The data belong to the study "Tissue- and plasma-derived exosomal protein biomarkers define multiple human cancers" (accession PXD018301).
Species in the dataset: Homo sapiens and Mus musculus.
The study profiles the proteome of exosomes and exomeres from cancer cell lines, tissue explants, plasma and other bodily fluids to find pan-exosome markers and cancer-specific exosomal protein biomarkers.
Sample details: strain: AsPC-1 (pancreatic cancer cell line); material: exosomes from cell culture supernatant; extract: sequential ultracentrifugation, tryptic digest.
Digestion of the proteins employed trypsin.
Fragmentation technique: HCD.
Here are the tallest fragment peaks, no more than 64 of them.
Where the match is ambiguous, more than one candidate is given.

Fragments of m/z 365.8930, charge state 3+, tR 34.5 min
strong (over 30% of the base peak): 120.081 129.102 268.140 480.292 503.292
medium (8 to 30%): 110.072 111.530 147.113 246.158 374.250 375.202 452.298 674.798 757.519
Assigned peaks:
  129.102 y1-18
  147.113 y1
  268.140 b2
  374.250 y3
  452.298 a4
  480.292 b4
  503.292 y4
Likeliest peptide: [-17.0265]-QRVLLEARK (confidence 99%)
Molecular formula: C48H86N16O13 | Calculated monoisotopic mass: 1094.6560 Da | Bond coverage: 5 of 8 | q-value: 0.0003 | Observed mass: 1094.657 Da